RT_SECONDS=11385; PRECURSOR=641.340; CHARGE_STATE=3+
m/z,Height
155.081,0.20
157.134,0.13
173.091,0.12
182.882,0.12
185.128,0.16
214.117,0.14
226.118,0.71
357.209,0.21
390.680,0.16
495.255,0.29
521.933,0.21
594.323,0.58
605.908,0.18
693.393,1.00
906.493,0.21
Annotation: b2-H2O at 155.08 | AL-CO internal at 157.13 | b2 at 173.09 | AL internal at 185.13 | NV internal at 214.12 | b3-H2O at 226.12 | b4 at 357.21 | y4 at 495.26 | y5 at 594.32 | y6 at 693.39 | y8 at 906.49
Best match: ATALALAM[+15.9949]EGANVVVNYAK
Estimated confidence: 90%
Competing matches: none in contention
Elemental formula: C84H140N22O27S
Calculated monoisotopic mass: 1920.9979 Da
Intensity explained: 85%
Bond coverage: 6 of 18
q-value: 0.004
Stretches of unproven order: A1-T2, A3-L4, A5-A11, N12-V13, N16-K19

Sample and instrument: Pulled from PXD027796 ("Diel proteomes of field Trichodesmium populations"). Recorded for this sample: organism: Trichodesmium; material: colonies of mixed morphology; setting: open ocean surface, subtropical Atlantic; extract: SDS protein extract, tryptic digest. The enzyme used for digestion was trypsin. Note that the instrument was Q Exactive HF.